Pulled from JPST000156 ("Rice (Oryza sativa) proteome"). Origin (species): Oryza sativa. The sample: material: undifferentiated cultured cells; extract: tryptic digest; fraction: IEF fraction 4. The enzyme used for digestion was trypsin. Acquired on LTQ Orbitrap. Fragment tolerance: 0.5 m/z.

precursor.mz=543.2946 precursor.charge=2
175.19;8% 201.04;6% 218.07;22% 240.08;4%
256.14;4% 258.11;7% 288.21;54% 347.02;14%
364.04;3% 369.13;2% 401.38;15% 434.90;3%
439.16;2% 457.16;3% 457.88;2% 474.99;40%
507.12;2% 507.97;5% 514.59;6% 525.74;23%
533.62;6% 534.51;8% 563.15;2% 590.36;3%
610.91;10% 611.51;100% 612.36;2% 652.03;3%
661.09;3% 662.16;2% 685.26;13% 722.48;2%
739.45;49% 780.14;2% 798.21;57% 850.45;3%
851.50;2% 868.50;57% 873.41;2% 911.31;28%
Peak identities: 175.19 is y1; 218.07 is b2; 288.21 is y2; 347.02 is b3; 401.38 is y3; 434.90 is y7++; 457.16 is b4-H2O; 474.99 is b4; 534.51 is parent-H2O++; 611.51 is y5; 612.36 is y5 iso1; 685.26 is b6; 722.48 is y6-NH3; 739.45 is y6; 798.21 is b7; 850.45 is y7-H2O; 868.50 is y7; 911.31 is b8
Interpretation: GC[+57.0215]EQPLIIR
Certainty: 0.99
Molecular formula: C46H80N14O14S
Calculated mass: 1084.5699 Da
Explained intensity: 83%
Cleavages seen: 6 of 8
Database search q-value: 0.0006
Residues whose order the peaks leave open: G1-C2, P5-L6